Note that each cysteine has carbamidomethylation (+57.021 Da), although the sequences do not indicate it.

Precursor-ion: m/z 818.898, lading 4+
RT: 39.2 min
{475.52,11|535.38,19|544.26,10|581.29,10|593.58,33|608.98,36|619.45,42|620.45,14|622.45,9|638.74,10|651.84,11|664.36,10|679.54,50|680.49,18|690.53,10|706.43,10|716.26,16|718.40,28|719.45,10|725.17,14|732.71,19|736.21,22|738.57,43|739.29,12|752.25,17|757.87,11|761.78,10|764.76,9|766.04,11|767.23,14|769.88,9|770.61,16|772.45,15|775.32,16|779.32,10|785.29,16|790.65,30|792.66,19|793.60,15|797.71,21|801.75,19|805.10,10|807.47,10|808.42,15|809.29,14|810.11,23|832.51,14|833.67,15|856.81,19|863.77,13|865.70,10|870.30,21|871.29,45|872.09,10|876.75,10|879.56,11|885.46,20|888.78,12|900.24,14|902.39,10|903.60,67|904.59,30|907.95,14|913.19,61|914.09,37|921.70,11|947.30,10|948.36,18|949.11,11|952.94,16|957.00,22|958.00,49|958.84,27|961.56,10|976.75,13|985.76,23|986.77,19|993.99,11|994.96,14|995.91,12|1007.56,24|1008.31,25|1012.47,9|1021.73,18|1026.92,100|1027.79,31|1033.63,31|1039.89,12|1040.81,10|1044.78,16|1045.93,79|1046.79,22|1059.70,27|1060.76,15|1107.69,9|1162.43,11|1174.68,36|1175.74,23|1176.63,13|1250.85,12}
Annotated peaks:
619.45,y5+
718.40,y6+ +V
832.51,y7+ +N
903.60,y8+ +A
1059.70,y10+ +GV
1174.68,y11+ +D
958.00,y19++
1162.43,y23++
1026.92,y30+++
1045.93,y31+++ +G
535.38,b6+
664.36,b7+ +E
475.52,b9++ +ER
593.58,b11++ +HV
679.54,b13++ +GD
871.29,b17++
921.70,b18++ +T
985.76,b20++ +AG
738.57,b22+++ +KD
1033.63,b31+++
620.45,y5+ isotope
719.45,y6+ isotope
904.59,y8+ isotope
1060.76,y10+ isotope
1175.74,y11+ isotope
Proposed peptides:
  HGGPADEERHVGDLGNVTAGKDGVANVSIEDR via the M+1 peak	15%
  HGGPADEERHVGDLGN(+0.98)VTAGKDGVANVSIEDR	5%
  HGGPADEER(+0.98)HVGDLGNVTAGKDGVANVSIEDR	5%
  another sequence or form	75%

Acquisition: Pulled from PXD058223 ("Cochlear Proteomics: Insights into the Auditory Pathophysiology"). The material is from Mus musculus. The sample was digested using trypsin. MS instrument: LTQ Orbitrap Velos | fragmentation: CID. Fragment m/z values are accurate only to about 0.5.